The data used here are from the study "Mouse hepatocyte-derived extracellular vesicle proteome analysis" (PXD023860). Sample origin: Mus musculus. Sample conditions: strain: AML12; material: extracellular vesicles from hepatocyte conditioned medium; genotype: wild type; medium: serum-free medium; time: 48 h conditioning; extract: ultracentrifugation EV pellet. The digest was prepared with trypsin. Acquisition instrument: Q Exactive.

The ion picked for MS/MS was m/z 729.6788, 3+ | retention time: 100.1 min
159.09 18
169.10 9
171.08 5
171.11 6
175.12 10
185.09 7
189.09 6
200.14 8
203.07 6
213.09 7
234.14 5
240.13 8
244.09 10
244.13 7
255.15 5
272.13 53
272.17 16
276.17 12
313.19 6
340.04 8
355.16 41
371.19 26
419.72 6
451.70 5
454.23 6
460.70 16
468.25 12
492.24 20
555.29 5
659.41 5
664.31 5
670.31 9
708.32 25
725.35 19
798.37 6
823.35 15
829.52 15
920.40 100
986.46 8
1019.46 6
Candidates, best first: {"[Carbamidomethyl]-VDVPAADLSDQVPDTDSETR": "70%"}
Ion assignments: 175.12 [y1+], 276.17 [y2+], 492.24 [y4+], 708.32 [y6+], 823.35 [y7+], 920.40 [y8+], 460.70 [y8++], 1019.46 [y9+], 272.13 [b2+], 371.19 [b3+], 468.25 [b4+], 725.35 [b7+], 451.70 [y8-H2O++], 244.13 [a2+], 169.10 [int. PA], 185.09 [int. PD-CO], 203.07 [int. SD], 213.09 [int. PD], 240.13 [int. PAA], 244.09 [int. DQ], 355.16 [int. PAAD]